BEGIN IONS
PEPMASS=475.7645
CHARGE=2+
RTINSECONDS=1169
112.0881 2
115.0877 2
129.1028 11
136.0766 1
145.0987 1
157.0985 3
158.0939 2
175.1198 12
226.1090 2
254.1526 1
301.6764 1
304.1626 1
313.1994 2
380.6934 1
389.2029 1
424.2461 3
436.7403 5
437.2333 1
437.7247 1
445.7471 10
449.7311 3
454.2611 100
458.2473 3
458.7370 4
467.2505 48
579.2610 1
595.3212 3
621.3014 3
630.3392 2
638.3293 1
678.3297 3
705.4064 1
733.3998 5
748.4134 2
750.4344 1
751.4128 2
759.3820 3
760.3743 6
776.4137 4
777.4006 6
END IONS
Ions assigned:
- parent-17(2+), 467.2505
- y1, 175.1198
- a2, 129.1028
- y5-17, 777.4006
- b6, 776.4137
- b6-17, 759.3820
- b2, 157.0985
- y4-17, 621.3014
- y1-17, 158.0939
- immonium R-17, 112.0881
- a6, 748.4134
- b5-17, 630.3392
- b3, 313.1994
- y4, 638.3293
- y5-17(2+), 389.2029
- y2, 304.1626
- immonium Y, 136.0766
Sequences that fit:
* GVRK(+43.01)YER [0.90]
Calculated monoisotopic mass: 949.5094 Da; Precursor mass error: +5.3 ppm; Bond coverage: 4 of 6

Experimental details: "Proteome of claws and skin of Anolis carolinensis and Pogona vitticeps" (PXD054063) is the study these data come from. The study's record names Anolis carolinensis and Pogona vitticeps. The sample: material: back skin. enzyme=trypsin. Mass spectrometer Orbitrap Exploris 480, fragmentation HCD.